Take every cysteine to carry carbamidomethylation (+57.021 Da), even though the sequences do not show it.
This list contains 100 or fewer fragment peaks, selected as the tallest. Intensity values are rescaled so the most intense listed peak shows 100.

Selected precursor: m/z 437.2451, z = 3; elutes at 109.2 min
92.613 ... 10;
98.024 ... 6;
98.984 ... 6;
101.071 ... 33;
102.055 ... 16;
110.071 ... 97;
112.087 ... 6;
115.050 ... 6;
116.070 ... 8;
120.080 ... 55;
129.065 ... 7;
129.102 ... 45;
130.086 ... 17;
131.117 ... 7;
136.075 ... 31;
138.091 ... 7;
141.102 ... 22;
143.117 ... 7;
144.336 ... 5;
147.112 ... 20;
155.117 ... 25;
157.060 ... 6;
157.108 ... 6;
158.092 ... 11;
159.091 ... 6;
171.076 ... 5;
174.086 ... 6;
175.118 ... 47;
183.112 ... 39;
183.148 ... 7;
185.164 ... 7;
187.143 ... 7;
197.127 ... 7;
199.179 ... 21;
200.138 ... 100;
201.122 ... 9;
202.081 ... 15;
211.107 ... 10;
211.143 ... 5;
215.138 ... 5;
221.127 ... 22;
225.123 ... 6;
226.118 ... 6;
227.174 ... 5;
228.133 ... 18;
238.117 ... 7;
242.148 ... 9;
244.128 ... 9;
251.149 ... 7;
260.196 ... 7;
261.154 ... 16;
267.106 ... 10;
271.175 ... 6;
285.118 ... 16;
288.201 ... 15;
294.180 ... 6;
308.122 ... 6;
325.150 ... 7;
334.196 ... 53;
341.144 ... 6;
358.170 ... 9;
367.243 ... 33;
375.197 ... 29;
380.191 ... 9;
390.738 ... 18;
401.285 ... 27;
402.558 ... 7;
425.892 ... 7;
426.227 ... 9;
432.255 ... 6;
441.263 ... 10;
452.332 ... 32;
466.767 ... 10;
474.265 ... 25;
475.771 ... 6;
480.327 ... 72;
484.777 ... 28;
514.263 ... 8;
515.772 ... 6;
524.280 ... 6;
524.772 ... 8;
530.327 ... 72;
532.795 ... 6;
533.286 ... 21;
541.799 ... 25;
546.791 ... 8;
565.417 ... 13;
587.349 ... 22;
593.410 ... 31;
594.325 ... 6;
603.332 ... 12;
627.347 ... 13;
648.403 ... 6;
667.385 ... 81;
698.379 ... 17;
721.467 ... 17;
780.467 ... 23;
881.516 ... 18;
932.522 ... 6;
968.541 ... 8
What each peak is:
102.055 → E immonium
110.071 → H immonium
112.087 → R-NH3 immonium
157.108 → y1-H2O
158.092 → y1-NH3
174.086 → int NS-CO
175.118 → y1
187.143 → int TL-CO
197.127 → int TL-H2O
199.179 → int LL-CO
200.138 → a2
202.081 → int NS
211.107 → b2-NH3
215.138 → int TL
227.174 → int LL
228.133 → b2
251.149 → int LH
267.106 → int HE
271.175 → y2-NH3
288.201 → y2
325.150 → b3-NH3
334.196 → y5++
380.191 → int LHE
390.738 → y6++
401.285 → y3
432.255 → y7-H2O++
441.263 → y7++
475.771 → y8-H2O++
484.777 → y8++
530.327 → y4
532.795 → y9-H2O++
533.286 → y9-NH3++
541.799 → y9++
667.385 → y5
780.467 → y6
881.516 → y7
968.541 → y8
First choice: NLNSTLHELLR
Probability correct: 99%
Monoisotopic mass: 1308.7150 Da
Share of listed intensity explained: 47%
Bond coverage: 9 of 10
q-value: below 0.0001
Protein: Delta-1-pyrroline-5-carboxylate synthase (ALDH18A1, A0A671WVP4)
Order not shown by the fragments: N1-L2
Further peaks fit a co-eluting peptide: RPLILQLVNNK (3+, m/z 436.61): y1 147.112, y2 261.154, b3 367.243, y3 375.197, y4 474.265, b4 480.327, y5 587.349, b5 593.410, b6 721.467

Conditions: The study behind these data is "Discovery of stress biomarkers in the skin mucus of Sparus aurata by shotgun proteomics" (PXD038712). The sample was taken from Sparus aurata. Conditions of this sample: material: skin mucus; treatment: hypoxia. Protease for the digest: trypsin. The measurements were made on Q Exactive.